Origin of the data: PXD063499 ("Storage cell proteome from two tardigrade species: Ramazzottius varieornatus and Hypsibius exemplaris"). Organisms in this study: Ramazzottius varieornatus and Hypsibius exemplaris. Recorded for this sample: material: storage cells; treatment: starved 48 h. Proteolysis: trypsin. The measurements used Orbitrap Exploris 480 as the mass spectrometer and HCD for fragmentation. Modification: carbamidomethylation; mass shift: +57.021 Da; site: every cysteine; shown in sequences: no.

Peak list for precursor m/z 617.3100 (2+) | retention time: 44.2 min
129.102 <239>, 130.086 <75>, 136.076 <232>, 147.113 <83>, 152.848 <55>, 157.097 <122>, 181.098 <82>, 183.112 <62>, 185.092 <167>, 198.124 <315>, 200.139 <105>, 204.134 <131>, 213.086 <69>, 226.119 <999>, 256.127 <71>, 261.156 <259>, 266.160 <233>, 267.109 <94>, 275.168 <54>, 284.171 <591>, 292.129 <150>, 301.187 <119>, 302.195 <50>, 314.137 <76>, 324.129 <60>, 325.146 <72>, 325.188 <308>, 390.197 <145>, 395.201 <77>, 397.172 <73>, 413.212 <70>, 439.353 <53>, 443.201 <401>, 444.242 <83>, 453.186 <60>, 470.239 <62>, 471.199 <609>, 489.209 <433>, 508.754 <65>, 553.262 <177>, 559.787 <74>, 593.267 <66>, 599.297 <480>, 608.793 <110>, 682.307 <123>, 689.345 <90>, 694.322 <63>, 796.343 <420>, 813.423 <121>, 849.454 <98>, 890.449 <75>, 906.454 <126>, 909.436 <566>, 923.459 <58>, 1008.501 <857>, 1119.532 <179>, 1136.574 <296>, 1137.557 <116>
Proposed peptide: PQVINEYEGGK (99%)
Formula: C54H84N14O19 | Precursor mass error: +1.4 ppm | Share of listed intensity explained: 50% | Bonds covered: 10 of 10 | From protein: HTH cro/C1-type domain-containing protein (RvY_13593-1, A0A1D1VQJ8) | Position in protein: 103-113 | Protein's organism: Ramazzottius varieornatus | Residues the ladder does not order: none
Peak assignments:
- 226.119: b2
- 1008.501: y9
- 909.436: y8
- 796.343: y7
- 198.124: a2
- 325.188: b3
- 1136.574: y10
- 261.156: y3
- 129.102: y1-18
- 136.076: imm. Y
- 1119.532: y10-17
- 553.262: y5
- 390.197: y4
- 204.134: y2
- 682.307: y6
- 608.793: precursor-17^2
- 147.113: y1
- 130.086: y1-17
- 559.787: y10-18^2